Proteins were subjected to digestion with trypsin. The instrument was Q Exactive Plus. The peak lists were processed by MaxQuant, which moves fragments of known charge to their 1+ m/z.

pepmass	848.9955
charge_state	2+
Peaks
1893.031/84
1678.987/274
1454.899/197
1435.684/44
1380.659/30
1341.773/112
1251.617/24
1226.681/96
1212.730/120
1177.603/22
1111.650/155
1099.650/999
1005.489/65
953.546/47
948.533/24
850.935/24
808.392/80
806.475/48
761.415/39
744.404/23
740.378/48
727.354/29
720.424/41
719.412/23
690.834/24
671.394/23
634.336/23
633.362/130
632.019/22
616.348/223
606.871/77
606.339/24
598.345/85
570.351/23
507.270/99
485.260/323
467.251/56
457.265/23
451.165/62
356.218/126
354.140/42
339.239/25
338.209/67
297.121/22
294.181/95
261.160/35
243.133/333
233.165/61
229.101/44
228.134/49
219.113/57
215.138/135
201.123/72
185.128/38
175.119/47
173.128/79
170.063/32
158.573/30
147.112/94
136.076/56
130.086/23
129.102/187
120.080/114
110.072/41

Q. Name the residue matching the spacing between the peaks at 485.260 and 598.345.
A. Observed 113.085, residue mass 113.084, matched to leucine or isoleucine (L/I).

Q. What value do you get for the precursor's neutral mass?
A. 1695.976 Da, i.e. (m/z − 1.00728) × 2.

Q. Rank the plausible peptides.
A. EIIELPLKQPELFK 99%

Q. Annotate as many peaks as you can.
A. 120.080 -> imm. F; 129.102 -> y_1-H2O; 130.086 -> y_1-NH3; 147.112 -> y_1; 215.138 -> a_2; 233.165 -> internal LF-CO; 243.133 -> b_2; 261.160 -> internal LF; 294.181 -> y_2; 338.209 -> b_3-H2O; 339.239 -> internal PLK; 356.218 -> b_3; 457.265 -> a_4; 467.251 -> b_4-H2O; 485.260 -> b_4; 570.351 -> a_5; 598.345 -> b_5; 606.871 -> y_10^2; 633.362 -> y_5; 671.394 -> y_11^2; 761.415 -> y_6; 1099.650 -> y_9; 1212.730 -> y_10; 1341.773 -> y_11

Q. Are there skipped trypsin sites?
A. missed=1; after K8.

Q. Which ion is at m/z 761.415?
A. The peak at m/z 761.415 is y_6: the last 6 residues (QPELFK), charge 1+.

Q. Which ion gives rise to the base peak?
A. The peak at m/z 1099.650 is y_9: the last 9 residues (PLKQPELFK), charge 1+.

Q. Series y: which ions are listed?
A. y1, y2, y5, y6, y9, y10 and y11.